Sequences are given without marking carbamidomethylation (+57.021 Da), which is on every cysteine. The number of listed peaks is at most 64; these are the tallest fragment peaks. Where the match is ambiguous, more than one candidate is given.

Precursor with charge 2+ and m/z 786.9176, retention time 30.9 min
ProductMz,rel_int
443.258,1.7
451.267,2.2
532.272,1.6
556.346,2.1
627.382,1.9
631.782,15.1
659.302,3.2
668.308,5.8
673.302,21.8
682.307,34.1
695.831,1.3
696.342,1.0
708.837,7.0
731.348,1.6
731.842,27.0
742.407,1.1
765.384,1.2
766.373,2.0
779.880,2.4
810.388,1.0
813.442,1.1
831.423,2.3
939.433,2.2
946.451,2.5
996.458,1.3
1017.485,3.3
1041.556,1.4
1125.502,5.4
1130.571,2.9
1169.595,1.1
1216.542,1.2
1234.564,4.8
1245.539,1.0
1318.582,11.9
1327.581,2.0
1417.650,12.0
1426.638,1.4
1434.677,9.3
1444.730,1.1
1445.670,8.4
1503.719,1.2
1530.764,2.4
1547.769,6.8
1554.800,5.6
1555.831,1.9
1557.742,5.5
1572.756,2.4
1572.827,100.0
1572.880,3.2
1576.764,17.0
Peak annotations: 443.258 b4; 532.272 y5; 556.346 b5; 627.382 b6; 742.407 b7; 813.442 b8; 831.423 y8; 946.451 y9; 1017.485 y10; 1041.556 b10; 1130.571 y11; 1444.730 y14; 1572.827 p
Top hit: KSQVLADALDEANAK (high)
Modifications: none
Formula: C66H113N19O25
Monoisotopic mass: 1571.8155 Da
Intensity explained: 34%
Bonds covered: 7 of 14
Precursor neutral mass: 1571.821 Da
Residues whose order the peaks leave open: S2-V4, L9-D10, E11-K15

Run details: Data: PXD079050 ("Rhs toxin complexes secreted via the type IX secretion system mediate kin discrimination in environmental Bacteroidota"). organism=Chryseobacterium nematophagum. Recorded for this sample: material: culture supernatant (secreted proteins); genotype: wild type; time: overnight culture; extract: TCA precipitation. The proteins had been digested by trypsin. Spectra from timsTOF HT.